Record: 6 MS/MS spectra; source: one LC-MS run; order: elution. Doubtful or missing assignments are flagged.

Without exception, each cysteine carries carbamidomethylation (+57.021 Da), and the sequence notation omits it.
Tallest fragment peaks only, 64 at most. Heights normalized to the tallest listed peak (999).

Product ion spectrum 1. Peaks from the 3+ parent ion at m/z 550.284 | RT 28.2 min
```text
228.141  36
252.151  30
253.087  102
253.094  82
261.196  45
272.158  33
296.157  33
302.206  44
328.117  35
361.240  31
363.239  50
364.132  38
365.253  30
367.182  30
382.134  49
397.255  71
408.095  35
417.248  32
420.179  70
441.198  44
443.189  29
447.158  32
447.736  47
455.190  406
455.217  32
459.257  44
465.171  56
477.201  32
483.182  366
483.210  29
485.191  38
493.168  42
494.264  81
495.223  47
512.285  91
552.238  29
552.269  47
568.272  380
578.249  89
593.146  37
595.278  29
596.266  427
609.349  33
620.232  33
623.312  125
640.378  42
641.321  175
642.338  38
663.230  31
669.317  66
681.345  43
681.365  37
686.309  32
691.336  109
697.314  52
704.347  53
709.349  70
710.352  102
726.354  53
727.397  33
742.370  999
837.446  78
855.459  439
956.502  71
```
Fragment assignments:
  483.182 b4
  596.266 b5
  623.312 y5
  681.365 a6
  691.336 b6-H2O
  709.349 b6
Best hit: MSTYLIAFVVSDFR, low, 45%

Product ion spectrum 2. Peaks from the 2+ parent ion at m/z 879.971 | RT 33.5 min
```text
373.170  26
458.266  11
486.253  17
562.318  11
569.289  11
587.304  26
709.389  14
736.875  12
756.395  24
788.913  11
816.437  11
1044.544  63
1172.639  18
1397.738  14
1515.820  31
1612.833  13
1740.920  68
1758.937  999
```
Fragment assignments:
  373.170 b4
  486.253 b5
  562.318 y5
  569.289 b6-H2O
  587.304 b6
  709.389 y6
  756.395 b14^2
  1044.544 y9
  1172.639 y10
  1397.738 b13
  1515.820 y13
  1612.833 b15
  1758.937 parent
Best hit: SGVELTKPTHFTVNTK, high, 99%
Backbone bonds with an ion: 10 of 15

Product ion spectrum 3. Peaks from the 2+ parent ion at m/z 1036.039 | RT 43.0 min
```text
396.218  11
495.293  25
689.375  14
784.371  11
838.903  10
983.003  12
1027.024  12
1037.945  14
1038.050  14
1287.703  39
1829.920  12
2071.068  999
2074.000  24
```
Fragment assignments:
  689.375 y7
  784.371 b7
  1027.024 parent-H2O^2
  1287.703 y13
  1829.920 y18
  2071.068 parent
Best hit: LQGWQGNPPPAHVGSSPTLK, low, 60%

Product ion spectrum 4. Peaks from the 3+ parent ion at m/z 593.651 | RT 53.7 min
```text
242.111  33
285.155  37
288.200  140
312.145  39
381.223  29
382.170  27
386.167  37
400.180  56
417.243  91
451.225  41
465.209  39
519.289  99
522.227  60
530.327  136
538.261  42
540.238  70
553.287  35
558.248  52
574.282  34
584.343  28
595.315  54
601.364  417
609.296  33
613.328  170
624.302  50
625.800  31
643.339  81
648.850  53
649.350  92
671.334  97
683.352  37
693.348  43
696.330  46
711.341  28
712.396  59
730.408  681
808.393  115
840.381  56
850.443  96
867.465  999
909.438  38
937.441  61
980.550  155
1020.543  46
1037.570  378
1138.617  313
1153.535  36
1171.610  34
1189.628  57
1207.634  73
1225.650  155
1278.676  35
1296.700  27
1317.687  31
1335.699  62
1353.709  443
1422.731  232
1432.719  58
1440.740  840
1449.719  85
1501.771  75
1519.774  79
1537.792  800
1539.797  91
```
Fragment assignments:
  242.111 internal PSG
  288.200 y2
  400.180 internal PSGAS
  417.243 y3
  519.289 y9^2
  530.327 y4
  584.343 y5-NH3
  601.364 y5
  613.328 y11^2
  648.850 y12^2
  712.396 y6-H2O
  730.408 y6
  850.443 y7-NH3
  867.465 y7
  980.550 y8
  1020.543 y9-NH3
  1037.570 y9
  1138.617 y10
  1207.634 y11-H2O
  1225.650 y11
  1278.676 y12-H2O
  1335.699 y13-H2O
  1353.709 y13
  1422.731 y14-H2O
  1440.740 y14
  1519.774 y15-H2O
  1537.792 y15
Best hit: AAVPSGASTGIHEALELR, high, 99%
Backbone bonds with an ion: 14 of 17

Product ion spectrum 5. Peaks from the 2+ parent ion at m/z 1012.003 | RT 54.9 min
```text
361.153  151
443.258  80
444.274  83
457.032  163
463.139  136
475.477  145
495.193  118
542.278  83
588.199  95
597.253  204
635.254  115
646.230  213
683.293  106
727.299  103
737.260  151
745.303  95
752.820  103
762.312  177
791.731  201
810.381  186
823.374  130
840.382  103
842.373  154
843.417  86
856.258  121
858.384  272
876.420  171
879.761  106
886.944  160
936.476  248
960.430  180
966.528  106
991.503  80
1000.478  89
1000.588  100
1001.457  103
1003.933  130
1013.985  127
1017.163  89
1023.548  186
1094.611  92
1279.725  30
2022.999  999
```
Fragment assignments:
  443.258 y4
  646.230 b7
  727.299 b8-H2O
  745.303 b8
  840.382 b9-H2O
  858.384 b9
  966.528 y9
  1023.548 y10
  1094.611 y11
  2022.999 parent
Best hit: GETEGGDVLAAGPQALNPQAK, fairly high, 90%
Backbone bonds with an ion: 7 of 20

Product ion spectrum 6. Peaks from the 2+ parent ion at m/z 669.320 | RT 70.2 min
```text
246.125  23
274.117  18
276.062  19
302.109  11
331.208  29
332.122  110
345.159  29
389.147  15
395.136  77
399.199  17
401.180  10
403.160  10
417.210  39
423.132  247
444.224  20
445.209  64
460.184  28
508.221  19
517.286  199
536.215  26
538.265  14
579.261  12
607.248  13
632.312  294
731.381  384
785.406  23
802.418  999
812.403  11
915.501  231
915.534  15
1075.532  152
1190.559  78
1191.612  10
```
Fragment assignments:
  276.062 internal DC
  331.208 y3
  345.159 internal CIA
  389.147 internal DCI
  395.136 a3
  401.180 internal VDW
  423.132 b3
  444.224 internal CIAV
  460.184 internal DCIA
  508.221 a4
  517.286 y4
  536.215 b4
  538.265 y9^2
  579.261 a5
  607.248 b5
  632.312 y5
  731.381 y6
  802.418 y7
  915.501 y8
  1075.532 y9
  1190.559 y10
Best hit: FDCIAVDWVGR, high, 99%
Backbone bonds with an ion: 8 of 10

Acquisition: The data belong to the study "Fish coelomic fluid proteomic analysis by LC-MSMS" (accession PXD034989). The protease used was trypsin. Spectrometer: timsTOF Pro.